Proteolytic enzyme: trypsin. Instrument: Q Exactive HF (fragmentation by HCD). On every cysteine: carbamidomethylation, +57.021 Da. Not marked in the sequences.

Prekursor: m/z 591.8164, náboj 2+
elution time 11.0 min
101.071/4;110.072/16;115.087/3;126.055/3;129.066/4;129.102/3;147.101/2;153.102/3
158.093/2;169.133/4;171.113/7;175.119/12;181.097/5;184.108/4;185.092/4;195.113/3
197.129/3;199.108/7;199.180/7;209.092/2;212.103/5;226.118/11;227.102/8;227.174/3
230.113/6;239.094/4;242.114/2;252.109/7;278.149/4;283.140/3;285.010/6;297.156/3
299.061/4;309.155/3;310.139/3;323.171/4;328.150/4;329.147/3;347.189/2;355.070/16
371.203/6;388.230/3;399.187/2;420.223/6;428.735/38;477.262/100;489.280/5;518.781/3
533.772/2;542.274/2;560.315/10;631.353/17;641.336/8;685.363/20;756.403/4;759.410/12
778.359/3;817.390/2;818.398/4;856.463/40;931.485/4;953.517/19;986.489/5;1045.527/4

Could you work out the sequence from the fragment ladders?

Charge 2+ and m/z 591.8164 put the neutral mass of the precursor at 1181.618 Da.

y series, reading in from the C-terminus, initial value water plus a proton (19.018):
y1 175.119: +156.101 = R
y(n) 388.230: +213.111 = a gap that may be G + R, or N + V (this step gives no order)
y(n) 489.280: +101.050 = T
y(n) 560.315: +71.035 = A
y(n) 631.353: +71.038 = A
y(n) 759.410: +128.057 = Q
y(n) 856.463: +97.053 = P
y(n) 953.517: +97.054 = P
Step from the last y ion to MH+: 229.11 = a gap that may be Q + T (this step gives no order)

b ladder from the N-terminus, baseline proton = 1.007:
b(n) 129.066: +128.059 = a gap that may be Q, or A + G (this step gives no order)
b(n) 230.113: +101.047 = T

What the steps support is (128.059 Da)TPPQAAT(213.111 Da)R; they leave the rest open.

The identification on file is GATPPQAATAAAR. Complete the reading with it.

GA accounts for the 128.059 gap (calc. 128.059).
AAA accounts for the 213.111 gap (calc. 213.111).
The whole peptide comes to 1181.615 Da, against 1181.618 measured.

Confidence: confident
What each peak is: y1 = 175.119; y4 = 388.230; y5 = 489.280; y6 = 560.315; y7 = 631.353; y8 = 759.410; y9 = 856.463; y9++ = 428.735; y10 = 953.517; y10++ = 477.262; b2 = 129.066; b3 = 230.113; y1-NH3 = 158.093; y4-NH3 = 371.203; y9-NH3++ = 420.223; y11-H2O++ = 518.781; b3-H2O = 212.103; b4-H2O = 309.155; a2 = 101.071; internal TP-CO = 171.113; internal TP-H2O = 181.097; internal PP = 195.113; internal TP = 199.108; internal PQ = 226.118; internal PQA = 297.156; internal PPQ = 323.171